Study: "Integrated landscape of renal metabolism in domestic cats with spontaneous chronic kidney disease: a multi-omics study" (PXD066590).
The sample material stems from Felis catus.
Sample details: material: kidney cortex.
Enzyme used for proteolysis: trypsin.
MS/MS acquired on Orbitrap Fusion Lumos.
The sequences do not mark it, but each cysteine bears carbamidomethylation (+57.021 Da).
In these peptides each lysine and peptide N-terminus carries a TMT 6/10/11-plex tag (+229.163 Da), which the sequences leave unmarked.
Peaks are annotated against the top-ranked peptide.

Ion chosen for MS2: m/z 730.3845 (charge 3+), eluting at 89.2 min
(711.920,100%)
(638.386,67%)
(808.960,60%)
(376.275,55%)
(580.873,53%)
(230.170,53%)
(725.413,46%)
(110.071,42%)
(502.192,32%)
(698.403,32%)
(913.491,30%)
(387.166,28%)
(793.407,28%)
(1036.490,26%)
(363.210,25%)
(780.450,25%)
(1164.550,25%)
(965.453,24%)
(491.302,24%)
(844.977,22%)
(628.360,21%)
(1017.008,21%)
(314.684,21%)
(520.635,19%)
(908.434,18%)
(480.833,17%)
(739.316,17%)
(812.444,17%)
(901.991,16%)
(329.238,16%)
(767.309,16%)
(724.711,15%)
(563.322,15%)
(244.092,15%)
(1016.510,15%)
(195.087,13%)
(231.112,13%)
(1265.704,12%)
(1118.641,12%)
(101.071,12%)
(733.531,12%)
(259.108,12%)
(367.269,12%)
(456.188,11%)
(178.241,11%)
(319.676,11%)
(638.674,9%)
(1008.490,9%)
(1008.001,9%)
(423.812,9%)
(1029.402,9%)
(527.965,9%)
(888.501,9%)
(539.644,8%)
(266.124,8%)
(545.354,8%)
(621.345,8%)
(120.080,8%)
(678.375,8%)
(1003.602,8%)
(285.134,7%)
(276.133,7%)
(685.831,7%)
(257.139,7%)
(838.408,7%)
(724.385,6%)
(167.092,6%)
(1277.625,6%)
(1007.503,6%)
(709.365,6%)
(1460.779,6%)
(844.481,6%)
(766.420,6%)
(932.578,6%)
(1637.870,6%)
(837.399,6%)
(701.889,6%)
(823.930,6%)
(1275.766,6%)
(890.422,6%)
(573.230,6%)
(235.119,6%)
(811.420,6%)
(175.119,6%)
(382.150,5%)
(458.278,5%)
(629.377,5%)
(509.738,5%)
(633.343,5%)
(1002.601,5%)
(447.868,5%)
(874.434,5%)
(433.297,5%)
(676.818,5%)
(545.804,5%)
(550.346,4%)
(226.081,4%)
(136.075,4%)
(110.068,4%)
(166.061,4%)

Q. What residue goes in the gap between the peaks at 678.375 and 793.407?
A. They sit 115.032 apart, and that matches aspartate (D) (residue mass 115.027).

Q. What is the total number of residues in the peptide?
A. 15 residues long.

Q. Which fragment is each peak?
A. 376.28 [y1], 491.30 [y2], 628.36 [y3], 314.68 [y3^2], 725.41 [y4], 363.21 [y4^2], 812.44 [y5], 913.49 [y6], 329.24 [b1], 678.38 [b3], 793.41 [b4], 633.34 [y10-NH3^2], 890.42 [b5-NH3], 724.39 [precursor-H2O^3], 724.71 [precursor-NH3^3], 101.07 [imm Q], 110.07 [imm H], 136.08 [imm Y], 230.17 [tag ion]

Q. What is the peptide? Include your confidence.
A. VYWDNGAQITSPHDK
Probability correct: 99%

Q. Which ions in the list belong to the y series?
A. y1, y2, y3, y4, y5 and y6.